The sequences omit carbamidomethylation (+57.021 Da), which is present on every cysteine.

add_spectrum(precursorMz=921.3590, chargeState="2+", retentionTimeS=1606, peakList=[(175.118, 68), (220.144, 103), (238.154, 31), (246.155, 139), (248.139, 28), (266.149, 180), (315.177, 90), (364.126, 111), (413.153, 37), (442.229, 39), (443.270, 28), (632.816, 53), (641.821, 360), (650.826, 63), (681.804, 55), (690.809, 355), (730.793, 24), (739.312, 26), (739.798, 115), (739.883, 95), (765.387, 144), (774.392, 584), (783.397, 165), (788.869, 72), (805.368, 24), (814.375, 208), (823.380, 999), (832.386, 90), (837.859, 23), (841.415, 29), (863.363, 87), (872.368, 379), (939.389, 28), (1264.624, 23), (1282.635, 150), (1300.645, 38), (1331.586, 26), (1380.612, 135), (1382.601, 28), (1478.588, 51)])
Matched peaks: 175.12 y1, 246.16 y2, 413.15 y3, 1478.59 y12, 739.80 y12 2+, 837.86 y14 2+, 364.13 b3, 315.18 y3-H3PO4, 443.27 y4-H3PO4, 739.31 y6-H3PO4, 939.39 y8-H3PO4, 1380.61 y12-H3PO4, 690.81 y12-H3PO4 2+, 730.79 y12-H2O 2+, 788.87 y14-H3PO4 2+, 266.15 b3-H3PO4, 1331.59 b12-H3PO4, 872.37 prec-H3PO4 2+, 442.23 internal PSEK
Possible identities:
  S[+79.9663]PVPSEKAES[+79.9663]EKS[+79.9663]AR (0.95)
Modifications: phosphorylation on S1, phosphorylation on S10 and phosphorylation on S13; Calculated monoisotopic mass: 1840.7047 Da; Share of listed intensity explained: 36%; Bonds covered: 5 of 14; From protein: Neurofilament protein (NF220, Q25388); Order not fixed by the main ion series: P2-V3, P4-K12

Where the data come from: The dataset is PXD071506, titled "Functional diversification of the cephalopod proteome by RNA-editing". Species in the dataset: Homo sapiens and Doryteuthis pealeii. Peptides were produced with trypsin as the protease. Recorded with HCD fragmentation (instrument: Orbitrap Exploris 480).